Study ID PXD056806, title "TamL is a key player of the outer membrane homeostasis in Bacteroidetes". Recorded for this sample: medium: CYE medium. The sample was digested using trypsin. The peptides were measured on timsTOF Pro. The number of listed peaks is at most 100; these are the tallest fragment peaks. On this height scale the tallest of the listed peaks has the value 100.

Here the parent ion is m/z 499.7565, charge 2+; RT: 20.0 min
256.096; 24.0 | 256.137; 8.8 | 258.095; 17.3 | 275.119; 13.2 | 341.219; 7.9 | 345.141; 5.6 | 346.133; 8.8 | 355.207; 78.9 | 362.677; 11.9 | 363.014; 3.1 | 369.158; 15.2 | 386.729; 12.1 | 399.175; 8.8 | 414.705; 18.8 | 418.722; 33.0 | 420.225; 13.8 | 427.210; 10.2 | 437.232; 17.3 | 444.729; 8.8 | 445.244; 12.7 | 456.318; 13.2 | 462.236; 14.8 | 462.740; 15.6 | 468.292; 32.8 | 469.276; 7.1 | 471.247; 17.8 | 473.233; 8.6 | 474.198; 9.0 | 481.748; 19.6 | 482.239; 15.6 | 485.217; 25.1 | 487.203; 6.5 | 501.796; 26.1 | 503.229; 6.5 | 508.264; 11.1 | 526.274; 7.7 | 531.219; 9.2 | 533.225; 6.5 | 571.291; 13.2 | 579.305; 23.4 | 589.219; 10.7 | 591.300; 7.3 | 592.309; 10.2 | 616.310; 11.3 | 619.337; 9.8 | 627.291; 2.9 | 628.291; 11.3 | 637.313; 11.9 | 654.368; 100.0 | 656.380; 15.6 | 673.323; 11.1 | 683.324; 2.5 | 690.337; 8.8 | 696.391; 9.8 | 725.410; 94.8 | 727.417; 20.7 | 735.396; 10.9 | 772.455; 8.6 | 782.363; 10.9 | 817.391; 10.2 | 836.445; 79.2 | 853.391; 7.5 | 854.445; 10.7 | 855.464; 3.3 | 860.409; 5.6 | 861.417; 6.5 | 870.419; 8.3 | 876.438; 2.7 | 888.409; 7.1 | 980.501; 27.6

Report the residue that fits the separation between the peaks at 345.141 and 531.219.
Gap: 186.078 | Match: tryptophan (W) | Residue mass: 186.079

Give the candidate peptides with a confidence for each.
  GSEAWLHAK	99%

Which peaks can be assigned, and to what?
654.368,y5
725.410,y6
836.445,y7-H2O
355.207,y3
418.722,y7-H2O++
468.292,y4
256.096,b3-H2O
471.247,y8++
437.232,int WLH
462.740,y8-NH3++
462.236,y8-H2O++
508.264,int AWLH
854.445,y7
531.219,b5
474.198,int SEAW
345.141,b4

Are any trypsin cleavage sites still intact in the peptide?
No site was missed.

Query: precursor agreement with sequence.
Error in ppm: +0.3 (calculated m/z 499.7563).

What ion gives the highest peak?
Ion y5 is the peak at m/z 654.368: the last 5 residues (WLHAK), charge 1+.

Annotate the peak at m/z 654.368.
The ion at m/z 654.368 is y5, corresponding to the last 5 residues (WLHAK), charge 1+.